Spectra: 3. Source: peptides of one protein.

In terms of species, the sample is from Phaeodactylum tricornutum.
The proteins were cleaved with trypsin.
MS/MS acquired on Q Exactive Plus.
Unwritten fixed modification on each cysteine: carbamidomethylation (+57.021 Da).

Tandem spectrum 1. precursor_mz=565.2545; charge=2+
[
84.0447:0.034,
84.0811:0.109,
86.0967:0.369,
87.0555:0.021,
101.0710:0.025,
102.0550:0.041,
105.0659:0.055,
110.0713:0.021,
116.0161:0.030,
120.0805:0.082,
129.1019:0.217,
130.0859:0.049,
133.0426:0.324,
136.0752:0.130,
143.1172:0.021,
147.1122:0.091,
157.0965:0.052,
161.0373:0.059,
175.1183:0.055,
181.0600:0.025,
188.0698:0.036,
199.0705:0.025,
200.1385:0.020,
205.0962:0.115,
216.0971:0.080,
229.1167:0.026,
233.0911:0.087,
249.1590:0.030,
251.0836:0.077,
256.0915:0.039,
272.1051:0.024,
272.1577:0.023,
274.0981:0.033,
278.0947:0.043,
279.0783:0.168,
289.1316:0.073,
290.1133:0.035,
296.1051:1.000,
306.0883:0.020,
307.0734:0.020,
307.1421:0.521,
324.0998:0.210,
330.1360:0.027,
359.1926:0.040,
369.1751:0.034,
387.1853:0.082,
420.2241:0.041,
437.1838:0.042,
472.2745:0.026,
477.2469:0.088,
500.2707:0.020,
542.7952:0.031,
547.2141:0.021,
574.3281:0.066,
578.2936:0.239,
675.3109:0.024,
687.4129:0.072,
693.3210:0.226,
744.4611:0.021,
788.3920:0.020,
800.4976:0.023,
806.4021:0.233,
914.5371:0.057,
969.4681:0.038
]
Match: CYIDTGICK
Conf.: 99%
Marked peaks: 296.1051 a2, 307.1421 y2, 86.0967 imm L/I, 133.0426 a1, 578.2936 y5, 806.4021 y7, 693.3210 y6, 129.1019 y1-18, 324.0998 b2, 136.0752 imm Y, 84.0811 imm K-17, 147.1122 y1, 477.2469 y4, 387.1853 int IDTG, 289.1316 y2-18, 130.0859 y1-17, 437.1838 b3, 420.2241 y3, 969.4681 y8, 290.1133 y2-17, 229.1167 int ID, 675.3109 y6-18, 272.1577 int TGI, 788.3920 y7-18, 306.0883 b2-18

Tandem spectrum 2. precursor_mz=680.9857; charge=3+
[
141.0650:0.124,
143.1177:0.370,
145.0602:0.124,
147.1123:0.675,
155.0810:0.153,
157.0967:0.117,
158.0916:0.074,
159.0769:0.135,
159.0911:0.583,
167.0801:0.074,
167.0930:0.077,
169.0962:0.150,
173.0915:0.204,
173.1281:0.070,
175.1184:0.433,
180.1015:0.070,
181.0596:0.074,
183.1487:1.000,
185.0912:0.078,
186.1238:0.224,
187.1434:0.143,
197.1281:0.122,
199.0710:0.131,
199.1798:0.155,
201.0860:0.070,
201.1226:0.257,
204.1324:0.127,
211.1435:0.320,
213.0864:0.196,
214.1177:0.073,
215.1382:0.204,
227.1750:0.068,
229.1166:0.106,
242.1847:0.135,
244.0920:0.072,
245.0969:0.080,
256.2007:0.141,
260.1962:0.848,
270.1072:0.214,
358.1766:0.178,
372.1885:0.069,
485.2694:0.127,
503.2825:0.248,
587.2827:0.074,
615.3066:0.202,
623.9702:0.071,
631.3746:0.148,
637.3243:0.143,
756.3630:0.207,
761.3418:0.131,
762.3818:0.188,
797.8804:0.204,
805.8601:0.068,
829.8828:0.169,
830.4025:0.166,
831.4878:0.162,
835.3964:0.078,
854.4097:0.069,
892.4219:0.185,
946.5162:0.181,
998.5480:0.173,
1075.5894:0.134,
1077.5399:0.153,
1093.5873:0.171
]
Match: GDPIM[Oxidation]SDSEFDSLKQDLK
Conf.: 99%
Marked peaks: 260.1962 y2, 147.1123 y1, 503.2825 y4, 270.1072 b3, 756.3630 y13^2+, 797.8804 y14-64^2+, 946.5162 y8, 358.1766 int PIM[Oxidation], 1093.5873 y9, 829.8828 y14^2+, 831.4878 y7, 631.3746 y5, 242.1847 y2-18, 485.2694 y4-18, 145.0602 a2, 372.1885 int KQD

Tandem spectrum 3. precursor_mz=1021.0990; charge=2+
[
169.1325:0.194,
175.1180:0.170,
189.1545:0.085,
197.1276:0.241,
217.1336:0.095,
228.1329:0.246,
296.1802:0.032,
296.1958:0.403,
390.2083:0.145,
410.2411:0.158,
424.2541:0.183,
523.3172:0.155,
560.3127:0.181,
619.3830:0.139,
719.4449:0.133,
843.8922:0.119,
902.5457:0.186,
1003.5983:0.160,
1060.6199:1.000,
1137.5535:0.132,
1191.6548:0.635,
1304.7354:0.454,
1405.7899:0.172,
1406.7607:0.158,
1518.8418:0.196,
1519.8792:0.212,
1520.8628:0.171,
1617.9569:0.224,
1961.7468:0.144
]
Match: INPVVLTLMGTPLIYLGAR
Conf.: 99%
Marked peaks: 1060.6199 y10, 1191.6548 y11, 1304.7354 y12, 296.1958 int PVV, 228.1329 b2, 197.1276 int PV, 1617.9569 y15, 1518.8418 y14, 169.1325 int PV-28, 902.5457 y8, 424.2541 b4, 1405.7899 y13, 175.1180 y1, 1003.5983 y9, 410.2411 int NPVV, 523.3172 b5, 619.3830 b6-17, 719.4449 b7-18

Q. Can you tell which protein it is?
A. Uncharacterized protein (PTTT1_LOCUS765, A0A8J9WZ54).

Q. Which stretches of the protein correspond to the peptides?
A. GDPIMSDSEFDSLKQDLK (49-66), CYIDTGICK (80-88), INPVVLTLMGTPLIYLGAR (127-145).

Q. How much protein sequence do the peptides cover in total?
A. The protein has 214 residues and they cover 46 of them (21%).